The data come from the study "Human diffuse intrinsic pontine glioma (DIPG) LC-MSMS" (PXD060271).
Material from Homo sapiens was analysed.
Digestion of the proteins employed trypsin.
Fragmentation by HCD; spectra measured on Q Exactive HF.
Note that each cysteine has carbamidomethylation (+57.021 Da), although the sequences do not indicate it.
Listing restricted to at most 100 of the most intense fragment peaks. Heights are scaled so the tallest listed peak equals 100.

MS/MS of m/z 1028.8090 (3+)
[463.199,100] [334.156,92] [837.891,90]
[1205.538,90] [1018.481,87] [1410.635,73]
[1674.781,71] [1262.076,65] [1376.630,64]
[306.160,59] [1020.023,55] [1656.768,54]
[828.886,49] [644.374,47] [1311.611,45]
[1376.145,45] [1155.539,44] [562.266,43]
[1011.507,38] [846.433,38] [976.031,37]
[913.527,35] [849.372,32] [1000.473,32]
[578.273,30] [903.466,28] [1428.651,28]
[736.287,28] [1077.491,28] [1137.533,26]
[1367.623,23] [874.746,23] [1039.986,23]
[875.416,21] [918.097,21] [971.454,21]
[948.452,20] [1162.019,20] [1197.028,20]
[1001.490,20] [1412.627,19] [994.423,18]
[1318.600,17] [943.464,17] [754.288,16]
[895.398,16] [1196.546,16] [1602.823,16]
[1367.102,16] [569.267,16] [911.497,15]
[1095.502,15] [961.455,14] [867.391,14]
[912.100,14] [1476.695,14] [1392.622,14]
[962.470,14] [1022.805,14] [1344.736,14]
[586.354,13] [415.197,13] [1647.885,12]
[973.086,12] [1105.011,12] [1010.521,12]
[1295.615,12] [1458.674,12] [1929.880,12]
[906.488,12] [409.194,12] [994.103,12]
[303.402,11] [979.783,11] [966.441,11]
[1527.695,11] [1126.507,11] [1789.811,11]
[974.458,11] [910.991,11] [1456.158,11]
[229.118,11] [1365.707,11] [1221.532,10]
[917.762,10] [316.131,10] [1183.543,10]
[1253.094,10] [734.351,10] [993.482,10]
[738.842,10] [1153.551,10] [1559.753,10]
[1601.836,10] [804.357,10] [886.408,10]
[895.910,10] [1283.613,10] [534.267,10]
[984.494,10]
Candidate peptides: no peptide assigned